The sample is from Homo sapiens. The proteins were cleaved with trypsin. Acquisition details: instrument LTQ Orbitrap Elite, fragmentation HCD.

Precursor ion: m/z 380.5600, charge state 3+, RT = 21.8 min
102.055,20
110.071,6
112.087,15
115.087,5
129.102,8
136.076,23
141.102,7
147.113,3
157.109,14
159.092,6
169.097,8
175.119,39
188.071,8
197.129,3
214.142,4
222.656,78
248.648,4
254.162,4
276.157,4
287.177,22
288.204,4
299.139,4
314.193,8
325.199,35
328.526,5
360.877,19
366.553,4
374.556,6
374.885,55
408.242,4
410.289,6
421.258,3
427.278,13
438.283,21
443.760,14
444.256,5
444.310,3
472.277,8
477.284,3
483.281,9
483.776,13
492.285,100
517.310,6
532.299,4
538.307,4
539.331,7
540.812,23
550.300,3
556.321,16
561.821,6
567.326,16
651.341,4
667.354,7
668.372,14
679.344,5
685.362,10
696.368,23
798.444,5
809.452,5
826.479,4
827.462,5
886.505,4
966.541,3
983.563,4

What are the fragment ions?
102.055 Imm-E, 112.087 Imm-R-NH3, 141.102 int(PA-CO), 157.109 y1-H2O, 169.097 int(PA), 175.119 y1, 214.142 y3-NH3^2, 222.656 y3^2, 254.162 b2, 287.177 y4^2, 314.193 y2-NH3, 325.199 b3, 328.526 y8^3, 374.556 parent-H2O^3, 374.885 parent-NH3^3, 408.242 y6^2, 410.289 a4, 421.258 b4-NH3, 427.278 y3-NH3, 438.283 b4, 443.760 y7^2, 483.281 b8^2, 483.776 y8-NH3^2, 492.285 y8^2, 539.331 a5, 550.300 b5-NH3, 556.321 y4-NH3, 567.326 b5, 668.372 a6, 679.344 b6-NH3, 685.362 y5-NH3, 696.368 b6, 798.444 y6-NH3, 809.452 b7, 886.505 y7, 966.541 y8-NH3, 983.563 y8

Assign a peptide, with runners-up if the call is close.
RPALEELRR, firm, 99%